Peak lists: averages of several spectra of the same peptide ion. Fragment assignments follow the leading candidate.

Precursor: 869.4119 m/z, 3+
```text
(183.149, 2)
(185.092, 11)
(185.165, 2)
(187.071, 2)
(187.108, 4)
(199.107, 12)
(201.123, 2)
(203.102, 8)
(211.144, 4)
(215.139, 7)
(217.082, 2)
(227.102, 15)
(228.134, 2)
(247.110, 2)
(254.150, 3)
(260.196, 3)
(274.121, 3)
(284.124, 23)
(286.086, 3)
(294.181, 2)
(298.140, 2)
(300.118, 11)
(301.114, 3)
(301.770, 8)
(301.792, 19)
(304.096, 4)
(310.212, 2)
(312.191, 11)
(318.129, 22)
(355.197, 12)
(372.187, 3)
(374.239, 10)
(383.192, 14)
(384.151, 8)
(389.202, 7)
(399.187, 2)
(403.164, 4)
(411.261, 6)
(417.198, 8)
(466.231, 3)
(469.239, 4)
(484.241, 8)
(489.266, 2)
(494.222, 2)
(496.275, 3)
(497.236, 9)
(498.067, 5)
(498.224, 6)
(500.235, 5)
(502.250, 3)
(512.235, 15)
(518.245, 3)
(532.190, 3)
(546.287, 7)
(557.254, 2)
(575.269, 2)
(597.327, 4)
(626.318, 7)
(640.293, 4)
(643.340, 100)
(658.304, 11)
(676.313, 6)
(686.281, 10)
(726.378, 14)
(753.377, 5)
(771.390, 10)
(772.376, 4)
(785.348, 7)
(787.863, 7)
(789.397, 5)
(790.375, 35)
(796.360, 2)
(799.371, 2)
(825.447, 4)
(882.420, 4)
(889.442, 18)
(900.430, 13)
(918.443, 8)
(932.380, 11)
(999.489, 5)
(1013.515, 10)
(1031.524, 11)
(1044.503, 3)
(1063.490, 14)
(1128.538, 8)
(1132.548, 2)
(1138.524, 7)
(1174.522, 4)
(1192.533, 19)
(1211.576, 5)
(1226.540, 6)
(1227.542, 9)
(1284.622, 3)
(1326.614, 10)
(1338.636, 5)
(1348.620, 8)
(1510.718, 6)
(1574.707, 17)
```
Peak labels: 260.196 -> y2+ +IK, 374.239 -> y3+ +N, 489.266 -> y4+ +D, 546.287 -> y5+ +G, 643.340 -> y6+ +P, 790.375 -> y7+ +M[+15.9949], 889.442 -> y8+ +V, 203.102 -> b2+ +TT, 318.129 -> b3+ +D, 417.198 -> b4+ +V, 518.245 -> b5+ +T, 575.269 -> b6+ +G, 676.313 -> b7+ +T, 789.397 -> b8+ +I, 918.443 -> b9+ +E, 1031.524 -> b10+ +L, 626.318 -> y6-NH3+, 726.378 -> y7-CH4SO+, 825.447 -> y8-CH4SO+, 185.092 -> b2-H2O+, 300.118 -> b3-H2O+, 399.187 -> b4-H2O+, 500.235 -> b5-H2O+, 557.254 -> b6-H2O+, 658.304 -> b7-H2O+, 771.390 -> b8-H2O+, 900.430 -> b9-H2O+, 1013.515 -> b10-H2O+, 389.202 -> a4+, 183.149 -> int LP-CO, 187.071 -> int EG, 199.107 -> int PE-CO, 201.123 -> int VT, 211.144 -> int LP, 215.139 -> int TI, 217.082 -> int TD, 227.102 -> int PE, 228.134 -> int NI, 247.110 -> int VM[+15.9949], 284.124 -> int PEG, 383.192 -> int PEGV, 384.151 -> int PGDN, 497.236 -> int PGDNI, 512.235 -> int PEGVE
Putative IDs:
  TTDVTGTIELPEGVEM[+43.9898]VM[+15.9949]PGDNIK: secure, 99%
PTMs: carboxylation on M16 and oxidation on M18; Elemental formula: C109H180N26O43S2; Intensity explained: 60%; Bond coverage: 16 of 23; Order not shown by the fragments: P11-M16, I23-K24

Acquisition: The biological source of the sample is Escherichia coli. Ion dissociation was performed by HCD.